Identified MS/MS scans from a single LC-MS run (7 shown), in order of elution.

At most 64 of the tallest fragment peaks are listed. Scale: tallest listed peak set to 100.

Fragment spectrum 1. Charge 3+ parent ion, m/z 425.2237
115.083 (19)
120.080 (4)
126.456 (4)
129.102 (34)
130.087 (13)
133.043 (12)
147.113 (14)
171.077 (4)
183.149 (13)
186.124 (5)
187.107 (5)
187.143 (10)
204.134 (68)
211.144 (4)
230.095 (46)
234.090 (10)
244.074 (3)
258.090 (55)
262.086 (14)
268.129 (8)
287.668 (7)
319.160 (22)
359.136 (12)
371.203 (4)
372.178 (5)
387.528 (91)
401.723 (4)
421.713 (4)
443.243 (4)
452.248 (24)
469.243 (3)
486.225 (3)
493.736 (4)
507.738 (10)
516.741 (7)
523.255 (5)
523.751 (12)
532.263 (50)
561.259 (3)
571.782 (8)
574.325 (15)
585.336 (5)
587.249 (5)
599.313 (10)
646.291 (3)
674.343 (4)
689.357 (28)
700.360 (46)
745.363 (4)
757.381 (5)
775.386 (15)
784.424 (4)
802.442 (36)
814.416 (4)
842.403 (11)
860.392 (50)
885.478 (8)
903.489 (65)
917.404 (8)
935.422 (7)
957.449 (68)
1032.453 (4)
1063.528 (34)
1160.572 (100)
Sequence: IPC[Carbamidomethyl]TIDRVN[Deamidated]GK
Conf.: 99%
Explained intensity: 71%
Bond coverage: 9 of 10
Residues whose order the peaks leave open: R7-V8
Explained peaks:
1160.572 y10
387.528 y10(3+)
204.134 y2
903.489 y8
258.090 int PC[Carbamidomethyl]
532.263 y9(2+)
230.095 int PC[Carbamidomethyl]-CO
802.442 y7
1063.528 y9
129.102 y1-H2O
689.357 y6
452.248 y8(2+)
319.160 y3
574.325 y5
147.113 y1
262.086 int C[Carbamidomethyl]T
130.087 y1-NH3
183.149 a2
523.751 y9-NH3(2+)
133.043 imm. C(cam)
359.136 int PC[Carbamidomethyl]T
234.090 int C[Carbamidomethyl]T-CO
885.478 y8-H2O
571.782 y10-H2O(2+)
287.668 y5(2+)
523.255 y9-H2O(2+)
587.249 int PC[Carbamidomethyl]TID
187.107 y2-NH3
186.124 y2-H2O
371.203 int DRV
784.424 y7-H2O
443.243 y8-H2O(2+)
401.723 y7(2+)
211.144 b2
244.074 int C[Carbamidomethyl]T-H2O

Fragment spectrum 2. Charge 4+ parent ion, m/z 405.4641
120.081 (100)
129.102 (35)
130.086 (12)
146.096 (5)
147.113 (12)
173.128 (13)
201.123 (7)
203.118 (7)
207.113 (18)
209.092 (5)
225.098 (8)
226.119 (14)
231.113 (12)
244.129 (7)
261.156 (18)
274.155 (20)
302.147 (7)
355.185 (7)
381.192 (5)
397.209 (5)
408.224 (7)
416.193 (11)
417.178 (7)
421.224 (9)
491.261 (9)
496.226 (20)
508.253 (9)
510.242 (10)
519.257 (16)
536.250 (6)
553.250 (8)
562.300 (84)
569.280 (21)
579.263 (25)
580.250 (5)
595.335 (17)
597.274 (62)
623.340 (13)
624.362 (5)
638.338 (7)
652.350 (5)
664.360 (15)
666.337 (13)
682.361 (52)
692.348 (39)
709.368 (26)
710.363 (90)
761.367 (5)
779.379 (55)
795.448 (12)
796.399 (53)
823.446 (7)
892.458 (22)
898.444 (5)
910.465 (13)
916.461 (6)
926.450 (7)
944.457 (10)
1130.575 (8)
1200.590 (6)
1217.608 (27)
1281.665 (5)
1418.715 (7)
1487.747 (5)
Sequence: ISHRDTLSFAT[Dehydrated]FNK
Conf.: 90%
Explained intensity: 67%
Bond coverage: 10 of 13
Residues whose order the peaks leave open: I1-S2, R4-T6
Explained peaks:
120.081 imm. F
710.363 b6
562.300 y5
779.379 y7-NH3
796.399 y7
682.361 a6
692.348 b6-H2O
129.102 y1-H2O
709.368 y6
892.458 b8-H2O
496.226 int SHRD
261.156 y2
910.465 b8
173.128 a2
147.113 y1
795.448 a7
231.113 int T[Dehydrated]F
130.086 y1-NH3
416.193 int AT[Dehydrated]FN
510.242 int HRDT
491.261 y4
225.098 int SH
201.123 b2
355.185 y6(2+)
408.224 y3
823.446 b7
203.118 int T[Dehydrated]F-CO
244.129 y2-NH3
302.147 int FAT[Dehydrated]
1418.715 y12
1281.665 y11
1487.747 y13-H2O

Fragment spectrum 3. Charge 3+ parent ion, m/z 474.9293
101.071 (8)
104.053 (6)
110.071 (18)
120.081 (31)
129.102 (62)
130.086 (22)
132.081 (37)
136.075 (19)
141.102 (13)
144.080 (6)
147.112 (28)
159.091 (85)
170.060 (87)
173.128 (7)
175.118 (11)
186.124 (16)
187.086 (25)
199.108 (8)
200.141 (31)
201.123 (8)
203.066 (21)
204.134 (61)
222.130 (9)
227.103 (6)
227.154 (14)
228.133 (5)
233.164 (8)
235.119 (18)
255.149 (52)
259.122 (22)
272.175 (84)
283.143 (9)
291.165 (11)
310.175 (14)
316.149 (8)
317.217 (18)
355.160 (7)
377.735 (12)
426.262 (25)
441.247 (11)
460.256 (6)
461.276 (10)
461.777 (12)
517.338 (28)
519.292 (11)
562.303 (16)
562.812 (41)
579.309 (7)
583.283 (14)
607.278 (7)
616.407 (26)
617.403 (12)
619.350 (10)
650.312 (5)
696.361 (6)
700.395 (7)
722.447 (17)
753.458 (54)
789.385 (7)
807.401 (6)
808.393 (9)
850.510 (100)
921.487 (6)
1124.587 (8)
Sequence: WISDAPHVSILGK
Conf.: 99%
Explained intensity: 50%
Bond coverage: 9 of 12
Residues whose order the peaks leave open: W1-I2, S3-D4, S9-I10
Explained peaks:
850.510 y8
159.091 imm. W
272.175 a2
129.102 y1-H2O
204.134 y2
753.458 y7
147.112 y1
517.338 y5
616.407 y6
130.086 y1-NH3
203.066 int SD
110.071 imm. H
317.217 y3
235.119 int PH
186.124 y2-H2O
562.303 y11(2+)
461.276 y9(2+)
201.123 int IS
316.149 int ISD
173.128 int IS-CO

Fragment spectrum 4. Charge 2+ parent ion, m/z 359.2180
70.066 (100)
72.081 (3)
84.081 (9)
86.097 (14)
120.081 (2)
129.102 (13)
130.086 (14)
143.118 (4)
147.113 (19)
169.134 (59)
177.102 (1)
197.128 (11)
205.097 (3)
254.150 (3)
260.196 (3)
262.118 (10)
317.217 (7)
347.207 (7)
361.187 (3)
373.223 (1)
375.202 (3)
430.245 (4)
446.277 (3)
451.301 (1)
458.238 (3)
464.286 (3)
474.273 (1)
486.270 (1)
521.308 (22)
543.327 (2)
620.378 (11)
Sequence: PVGFGIK
Conf.: 99%
Explained intensity: 95%
Bond coverage: 6 of 6
Residues whose order the peaks leave open: none
Explained peaks:
70.066 imm. P
169.134 a2
521.308 y5
147.113 y1
130.086 y1-NH3
86.097 imm. L/I
129.102 y1-H2O
197.128 b2
620.378 y6
262.118 int GFG
84.081 imm. K-NH3
317.217 y3
430.245 a5
254.150 b3
458.238 b5
260.196 y2
375.202 int GFGI
446.277 y4-H2O
361.187 int VGFG
72.081 imm. V
205.097 int GF
464.286 y4
120.081 imm. F
177.102 int GF-CO

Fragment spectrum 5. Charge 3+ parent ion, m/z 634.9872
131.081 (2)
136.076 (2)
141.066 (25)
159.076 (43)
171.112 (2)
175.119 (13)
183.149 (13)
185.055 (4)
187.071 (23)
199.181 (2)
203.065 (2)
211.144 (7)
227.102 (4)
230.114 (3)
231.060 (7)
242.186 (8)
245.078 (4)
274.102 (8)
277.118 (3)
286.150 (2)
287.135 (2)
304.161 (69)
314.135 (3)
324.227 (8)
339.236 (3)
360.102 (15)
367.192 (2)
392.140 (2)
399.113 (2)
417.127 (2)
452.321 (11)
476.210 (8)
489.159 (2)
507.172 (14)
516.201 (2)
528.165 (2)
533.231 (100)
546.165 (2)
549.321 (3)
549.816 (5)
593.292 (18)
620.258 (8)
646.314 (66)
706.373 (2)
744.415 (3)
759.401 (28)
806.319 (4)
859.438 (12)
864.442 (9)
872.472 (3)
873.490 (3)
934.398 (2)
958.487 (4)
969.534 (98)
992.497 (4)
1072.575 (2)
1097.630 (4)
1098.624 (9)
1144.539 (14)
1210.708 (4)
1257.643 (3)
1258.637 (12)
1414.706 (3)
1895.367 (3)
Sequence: GEN[Deamidated]DEFLKPIIIGGDER
Conf.: 95%
Explained intensity: 81%
Bond coverage: 13 of 16
Residues whose order the peaks leave open: G1-E2, N3-D4, G14-D15
Explained peaks:
533.231 y5
969.534 y9
304.161 y2
646.314 y6
159.076 a2
759.401 y7
187.071 b2
360.102 int EN[Deamidated]D
507.172 int N[Deamidated]DEF
1144.539 b10
183.149 int PI-CO
175.119 y1
452.321 int LKPI
242.186 int LK
476.210 y4
324.227 int PII
274.102 a3
211.144 int PI
231.060 int N[Deamidated]D
806.319 b7
1097.630 y10
1210.708 y11
245.078 int EN[Deamidated]
549.321 y10(2+)
872.472 y8
277.118 int EF
1257.643 b11
339.236 int LKP
399.113 b4-H2O
171.112 int IG
287.135 y2-NH3
417.127 b4
934.398 b8
203.065 int N[Deamidated]D-CO
286.150 y2-H2O
516.201 y5-NH3
546.165 b5
528.165 b5-H2O

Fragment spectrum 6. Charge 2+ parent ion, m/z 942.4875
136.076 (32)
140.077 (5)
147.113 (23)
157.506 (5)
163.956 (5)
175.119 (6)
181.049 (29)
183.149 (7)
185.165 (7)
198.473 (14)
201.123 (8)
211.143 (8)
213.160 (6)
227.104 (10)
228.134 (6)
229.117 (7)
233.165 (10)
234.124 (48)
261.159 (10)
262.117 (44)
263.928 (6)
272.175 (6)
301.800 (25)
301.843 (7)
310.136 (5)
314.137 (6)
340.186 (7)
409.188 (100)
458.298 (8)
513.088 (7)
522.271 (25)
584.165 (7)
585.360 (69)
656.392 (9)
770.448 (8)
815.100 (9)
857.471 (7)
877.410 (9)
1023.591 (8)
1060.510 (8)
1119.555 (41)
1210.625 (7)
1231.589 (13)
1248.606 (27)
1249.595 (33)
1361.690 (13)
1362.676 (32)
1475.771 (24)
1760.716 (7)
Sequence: NFFLLEDFSNAPELVK with an M+1 precursor
Conf.: 99%
Explained intensity: 58%
Bond coverage: 10 of 15
Residues whose order the peaks leave open: N1-F2, D7-F8, P12-V15
Explained peaks:
409.188 b3
585.360 y5
234.124 a2
262.117 b2
1119.555 y10
1248.606 y11
522.271 b4
147.113 y1
1361.690 y12
1231.589 y11-NH3
233.165 int FL-CO
261.159 int FL
227.104 int PE
656.392 y6
770.448 y7
857.471 y8
185.165 int LV-CO
340.186 int PEL
213.160 int LV

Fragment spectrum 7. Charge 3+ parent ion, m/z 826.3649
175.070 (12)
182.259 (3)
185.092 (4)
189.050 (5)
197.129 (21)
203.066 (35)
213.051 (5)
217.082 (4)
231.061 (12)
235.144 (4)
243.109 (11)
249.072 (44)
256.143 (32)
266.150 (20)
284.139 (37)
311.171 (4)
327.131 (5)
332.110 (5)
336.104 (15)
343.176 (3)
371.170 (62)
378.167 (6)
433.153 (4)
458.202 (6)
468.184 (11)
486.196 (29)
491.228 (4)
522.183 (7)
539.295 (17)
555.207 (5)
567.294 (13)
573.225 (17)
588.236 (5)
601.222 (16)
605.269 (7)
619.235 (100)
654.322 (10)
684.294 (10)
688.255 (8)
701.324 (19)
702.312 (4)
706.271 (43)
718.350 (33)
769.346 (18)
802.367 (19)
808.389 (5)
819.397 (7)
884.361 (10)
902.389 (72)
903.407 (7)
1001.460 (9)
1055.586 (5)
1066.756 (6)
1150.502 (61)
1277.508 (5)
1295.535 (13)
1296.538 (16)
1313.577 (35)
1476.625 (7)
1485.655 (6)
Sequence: NAGFTNITSEDYYVPVSPWSDD
Conf.: 99%
Explained intensity: 81%
Bond coverage: 14 of 21
Residues whose order the peaks leave open: N1-G3, F4-T5, S9-D11, P15-V16
Explained peaks:
619.235 y5
902.389 y8
371.170 int SPW
1150.502 b11
249.072 y2
706.271 y6
284.139 int PW
1313.577 b12
203.066 int SD
718.350 b7
256.143 int PW-CO
486.196 int PWSD
197.129 int VP
701.324 b7-NH3
802.367 b8-NH3
1296.538 b12-NH3
601.222 y5-H2O
336.104 y3
567.294 int PVSPW
231.061 y2-H2O
175.070 int SD-CO
243.109 b3
654.322 int PVSPWS
1001.460 y9
688.255 y6-H2O
605.269 b6
819.397 b8
522.183 y4
1476.625 b13
458.202 int SPWS
332.110 int SED
327.131 int YY
588.236 b6-NH3
433.153 int TSED
185.092 int SP
217.082 int SE
491.228 b5

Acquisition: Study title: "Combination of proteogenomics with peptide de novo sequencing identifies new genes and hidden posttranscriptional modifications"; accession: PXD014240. This one is from Sordaria macrospora. Digestion protease: trypsin.